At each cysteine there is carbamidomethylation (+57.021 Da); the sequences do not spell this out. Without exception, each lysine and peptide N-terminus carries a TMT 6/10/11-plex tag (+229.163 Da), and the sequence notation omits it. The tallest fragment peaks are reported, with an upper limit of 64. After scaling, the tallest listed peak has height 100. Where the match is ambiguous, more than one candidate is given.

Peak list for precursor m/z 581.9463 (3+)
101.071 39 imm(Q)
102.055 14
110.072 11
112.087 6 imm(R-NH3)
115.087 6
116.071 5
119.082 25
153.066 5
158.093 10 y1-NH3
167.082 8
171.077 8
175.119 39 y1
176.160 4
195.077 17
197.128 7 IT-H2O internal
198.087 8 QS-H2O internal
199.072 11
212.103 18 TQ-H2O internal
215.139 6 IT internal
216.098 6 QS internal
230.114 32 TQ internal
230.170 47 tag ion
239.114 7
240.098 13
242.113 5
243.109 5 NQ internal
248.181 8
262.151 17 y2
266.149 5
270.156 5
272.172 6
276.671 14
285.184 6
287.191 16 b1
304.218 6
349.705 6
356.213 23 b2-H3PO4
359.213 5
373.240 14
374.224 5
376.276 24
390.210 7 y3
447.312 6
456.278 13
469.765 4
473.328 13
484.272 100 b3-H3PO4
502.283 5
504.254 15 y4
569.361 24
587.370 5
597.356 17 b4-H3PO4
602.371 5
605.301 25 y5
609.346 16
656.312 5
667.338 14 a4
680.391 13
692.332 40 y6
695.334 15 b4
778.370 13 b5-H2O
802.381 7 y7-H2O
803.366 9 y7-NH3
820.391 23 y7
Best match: GS[Phospho]QITQQSTNQSR [0.98]
Share of listed intensity explained: 62%
Bond coverage: 9 of 12
Source protein: Cyclin-dependent kinase 9 (CDK9, P50750)
Organism: Homo sapiens
Precursor neutral mass: 1742.817 Da
Order not fixed by the main ion series: S2-I4, T5-Q6

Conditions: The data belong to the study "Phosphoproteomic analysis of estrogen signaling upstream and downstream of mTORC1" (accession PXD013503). Biological source: Homo sapiens. Conditions of this sample: strain: MCF-7; material: cells; mixed conditions: estrogen; estrogen plus rapamycin. These spectra were measured on Q Exactive.